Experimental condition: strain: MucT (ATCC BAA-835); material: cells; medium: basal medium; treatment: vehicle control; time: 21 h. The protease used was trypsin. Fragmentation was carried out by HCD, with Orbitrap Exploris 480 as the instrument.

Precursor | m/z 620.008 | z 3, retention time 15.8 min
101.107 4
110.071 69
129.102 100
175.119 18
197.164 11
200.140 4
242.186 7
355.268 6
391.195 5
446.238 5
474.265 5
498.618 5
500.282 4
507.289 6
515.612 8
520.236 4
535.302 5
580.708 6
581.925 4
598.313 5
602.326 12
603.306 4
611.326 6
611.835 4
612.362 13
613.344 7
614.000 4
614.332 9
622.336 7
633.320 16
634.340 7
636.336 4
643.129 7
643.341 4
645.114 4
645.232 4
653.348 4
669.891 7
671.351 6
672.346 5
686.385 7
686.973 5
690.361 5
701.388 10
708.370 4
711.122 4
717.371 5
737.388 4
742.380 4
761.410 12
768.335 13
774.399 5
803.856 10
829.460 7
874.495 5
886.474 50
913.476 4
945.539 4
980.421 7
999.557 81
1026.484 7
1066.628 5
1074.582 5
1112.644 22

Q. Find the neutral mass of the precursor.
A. The neutral mass is 1857.002 Da, from (m/z − 1.00728) × 3.

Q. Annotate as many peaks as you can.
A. y1 +R 175.119, y3 +SE 391.195, y4 +E 520.236, y5 +L 633.320, y6 +K 761.410, y7 +L 874.495, y8 +A 945.539, y9 +E 1074.582, b5 671.351, b7 +IE 913.476, b10++ +ALK 613.344, b11++ +L 669.891, precursor-H2O+++ 614.000, precursor-NH3+++ 614.332, Imm-K 101.107

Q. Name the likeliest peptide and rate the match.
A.
#1 REQEKIEALKLESER, probability 99%
Looks chimeric with: KIIGQVQAIDR [z=2] - b2 242.186, b3 355.268, y4 474.265, y5 602.326, y8 886.474, y9 999.557, b10 1066.628, y10 1112.644